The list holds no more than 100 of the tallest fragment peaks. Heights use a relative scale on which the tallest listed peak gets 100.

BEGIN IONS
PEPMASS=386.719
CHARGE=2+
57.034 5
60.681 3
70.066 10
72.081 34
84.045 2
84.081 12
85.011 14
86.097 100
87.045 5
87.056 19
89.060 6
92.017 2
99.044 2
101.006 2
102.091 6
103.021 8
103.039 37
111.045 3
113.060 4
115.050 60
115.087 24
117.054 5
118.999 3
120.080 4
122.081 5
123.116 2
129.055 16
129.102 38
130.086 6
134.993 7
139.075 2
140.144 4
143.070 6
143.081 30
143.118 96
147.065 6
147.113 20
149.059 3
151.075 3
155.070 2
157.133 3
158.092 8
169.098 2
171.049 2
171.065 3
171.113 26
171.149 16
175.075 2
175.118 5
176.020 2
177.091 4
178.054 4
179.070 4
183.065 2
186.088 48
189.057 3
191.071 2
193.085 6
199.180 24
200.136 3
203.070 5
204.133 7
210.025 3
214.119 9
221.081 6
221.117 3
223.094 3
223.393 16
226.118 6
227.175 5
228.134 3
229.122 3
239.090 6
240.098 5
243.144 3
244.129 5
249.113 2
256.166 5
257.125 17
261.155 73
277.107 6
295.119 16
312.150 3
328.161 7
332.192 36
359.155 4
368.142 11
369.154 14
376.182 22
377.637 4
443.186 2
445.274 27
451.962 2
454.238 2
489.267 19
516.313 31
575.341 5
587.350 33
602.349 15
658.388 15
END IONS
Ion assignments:
84.081 → immonium K-NH3
86.097 → immonium L/I
87.056 → a1
115.050 → b1
115.087 → internal-AA-CO
129.102 → y1-H2O
130.086 → y1-NH3
143.081 → internal-AA
147.113 → y1
158.092 → a2
186.088 → b2
204.133 → y2
214.119 → internal-AAA
243.144 → y3-H2O
244.129 → y3-NH3
256.166 → internal-AAL
257.125 → b3
261.155 → y3
328.161 → b4
332.192 → y4
445.274 → y5
516.313 → y6
587.350 → y7
658.388 → y8
Best match: (carb)-AAAALAGGK (probable)
Modified residues: carbamylation on the N-terminus | Backbone bonds with an ion: 8 of 8 | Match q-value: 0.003 | Residues the ladder does not order: none

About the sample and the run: The study covers Chlamydomonas reinhardtii and Saccharomyces cerevisiae. Conditions of this sample: material: cell lysate; medium: full medium with 2% glucose; extract: GFP-Trap co-immunoprecipitation, on-bead tryptic digest. Protein digestion was performed with trypsin. The measurements were made on Q Exactive HF. The peak lists were processed by MaxQuant, which moves fragments of known charge to their 1+ m/z.